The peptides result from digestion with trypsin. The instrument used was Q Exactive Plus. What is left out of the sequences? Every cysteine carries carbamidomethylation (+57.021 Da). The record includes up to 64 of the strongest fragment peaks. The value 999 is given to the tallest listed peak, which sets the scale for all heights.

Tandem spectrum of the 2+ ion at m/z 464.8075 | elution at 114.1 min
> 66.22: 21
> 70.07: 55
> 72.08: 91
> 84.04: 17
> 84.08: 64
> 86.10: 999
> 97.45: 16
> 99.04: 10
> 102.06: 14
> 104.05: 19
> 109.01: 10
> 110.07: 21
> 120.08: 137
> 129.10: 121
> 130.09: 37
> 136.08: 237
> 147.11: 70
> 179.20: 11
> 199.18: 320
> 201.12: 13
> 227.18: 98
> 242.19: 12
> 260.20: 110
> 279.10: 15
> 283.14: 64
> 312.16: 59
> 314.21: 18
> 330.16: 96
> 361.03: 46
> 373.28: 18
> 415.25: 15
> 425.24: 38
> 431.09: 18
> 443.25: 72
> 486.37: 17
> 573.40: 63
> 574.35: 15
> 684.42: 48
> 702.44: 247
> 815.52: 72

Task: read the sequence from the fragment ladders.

The precursor ion at m/z 464.8075 carries charge 2+, so its neutral mass is 927.600 Da.

From a start of water plus a proton (19.018), the y ions read from the C-terminal end:
y1 147.11: +128.09 = K
y2 260.20: +113.09 = L/I
y3 373.28: +113.08 = L/I
y4 486.37: +113.09 = L/I
y5 573.40: +87.03 = S
y6 702.44: +129.04 = E
y7 815.52: +113.08 = L/I
MH+ exceeds the last y ion by 113.09, corresponding to L/I

b series, read from the N-terminus, beginning at a proton (1.007):
b2 227.18: +226.17 = a mass that would fit L/I + L/I
b4 443.25: +216.07 = a gap that could be D + T, or E + S

The matched peptide reads LLESLILK and has a calculated mass of 927.600 Da. Caveat: nothing in these steps tells L from I.

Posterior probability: 95%
Fragment matches: imm. E-H2O 84.04 | imm. K-NH3 84.08 | imm. L/I 86.10 | imm. E 102.06 | y1-H2O 129.10 | y1-NH3 130.09 | y1 147.11 | a2 199.18 | internal SL 201.12 | b2 227.18 | y2-H2O 242.19 | y2 260.20 | internal LES-H2O 312.16 | internal SLI 314.21 | internal LES 330.16 | y3 373.28 | a4 415.25 | b4-H2O 425.24 | b4 443.25 | y4 486.37 | y5 573.40 | y6-H2O 684.42 | y6 702.44 | y7 815.52